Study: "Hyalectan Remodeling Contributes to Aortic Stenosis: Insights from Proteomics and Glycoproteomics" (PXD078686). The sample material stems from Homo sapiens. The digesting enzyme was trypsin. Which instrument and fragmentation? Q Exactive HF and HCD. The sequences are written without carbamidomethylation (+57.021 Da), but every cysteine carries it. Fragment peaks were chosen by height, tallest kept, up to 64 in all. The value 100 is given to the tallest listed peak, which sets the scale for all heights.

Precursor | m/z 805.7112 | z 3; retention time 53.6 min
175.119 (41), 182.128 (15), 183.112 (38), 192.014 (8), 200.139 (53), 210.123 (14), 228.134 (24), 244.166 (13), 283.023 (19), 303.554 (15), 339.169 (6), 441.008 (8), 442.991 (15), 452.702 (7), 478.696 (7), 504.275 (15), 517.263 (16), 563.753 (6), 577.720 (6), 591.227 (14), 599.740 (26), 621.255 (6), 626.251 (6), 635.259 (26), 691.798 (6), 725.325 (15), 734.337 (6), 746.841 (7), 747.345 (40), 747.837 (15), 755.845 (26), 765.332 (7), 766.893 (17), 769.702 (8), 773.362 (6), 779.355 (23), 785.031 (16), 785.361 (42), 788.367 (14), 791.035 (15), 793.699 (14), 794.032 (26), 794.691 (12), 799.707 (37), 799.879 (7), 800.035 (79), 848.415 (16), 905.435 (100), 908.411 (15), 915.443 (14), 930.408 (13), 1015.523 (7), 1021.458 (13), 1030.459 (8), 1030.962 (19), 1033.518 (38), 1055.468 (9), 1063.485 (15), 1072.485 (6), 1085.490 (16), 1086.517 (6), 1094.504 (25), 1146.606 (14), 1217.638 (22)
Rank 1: QVQSLTCEVDALKGTNESLER, carrying a potassium ion in place of a proton (+37.956 Da) at an undetermined site - 0.90
Observed mass: 2414.112 Da
Identified fragments: 175.119 y1; 504.275 y4; 848.415 y7; 905.435 y8; 1033.518 y9; 517.263 y9++; 1146.606 y10; 1217.638 y11; 799.879 y14++; 930.408 y16++; 1030.459 y18++; 1094.504 y19++; 228.134 b2; 755.845 b13++; 1015.523 y9-H2O; 1021.458 y18-H2O++; 1085.490 y19-H2O++; 210.123 b2-H2O; 339.169 b3-NH3; 746.841 b13-H2O++; 747.345 b13-NH3++; 200.139 a2; 799.707 precursor-H2O+++; 800.035 precursor-NH3+++; 1030.962 y18++ isotope